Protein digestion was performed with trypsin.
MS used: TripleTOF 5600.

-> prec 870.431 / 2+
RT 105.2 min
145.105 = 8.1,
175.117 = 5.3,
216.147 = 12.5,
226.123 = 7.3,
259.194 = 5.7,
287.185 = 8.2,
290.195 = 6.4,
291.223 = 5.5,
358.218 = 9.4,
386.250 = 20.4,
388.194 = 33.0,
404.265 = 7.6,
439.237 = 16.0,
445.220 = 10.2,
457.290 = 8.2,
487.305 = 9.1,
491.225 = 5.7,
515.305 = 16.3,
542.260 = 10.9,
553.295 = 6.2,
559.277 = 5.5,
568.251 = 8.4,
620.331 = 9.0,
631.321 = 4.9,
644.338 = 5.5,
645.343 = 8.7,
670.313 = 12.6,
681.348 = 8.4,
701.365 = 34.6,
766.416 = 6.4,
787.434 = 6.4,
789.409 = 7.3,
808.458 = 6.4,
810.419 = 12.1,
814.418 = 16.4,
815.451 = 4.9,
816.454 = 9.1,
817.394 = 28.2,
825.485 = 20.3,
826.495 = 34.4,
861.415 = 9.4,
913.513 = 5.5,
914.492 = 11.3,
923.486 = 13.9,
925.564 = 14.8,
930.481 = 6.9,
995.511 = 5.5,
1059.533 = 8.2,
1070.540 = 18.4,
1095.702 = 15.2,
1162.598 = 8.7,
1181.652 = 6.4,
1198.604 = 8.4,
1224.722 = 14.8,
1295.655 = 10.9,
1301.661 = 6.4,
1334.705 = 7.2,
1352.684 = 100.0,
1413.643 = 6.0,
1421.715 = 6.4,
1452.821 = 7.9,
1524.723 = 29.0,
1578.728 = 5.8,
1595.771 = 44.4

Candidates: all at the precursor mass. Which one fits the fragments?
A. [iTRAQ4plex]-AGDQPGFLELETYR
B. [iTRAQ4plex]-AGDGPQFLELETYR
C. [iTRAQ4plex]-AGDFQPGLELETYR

B ([iTRAQ4plex]-AGDGPQFLELETYR). The b and y ions that match come to 13 for A, 17 for B and 12 for C.

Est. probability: 99%
Annotation:
175.12 y1
439.24 y3
681.35 y5
923.49 y7
1070.54 y8
1198.60 y9
1295.66 y10
1352.68 y11
1524.72 y13
216.15 b1
388.19 b3
445.22 b4
542.26 b5
817.39 b7
930.48 b8
1059.53 b9
1301.66 b11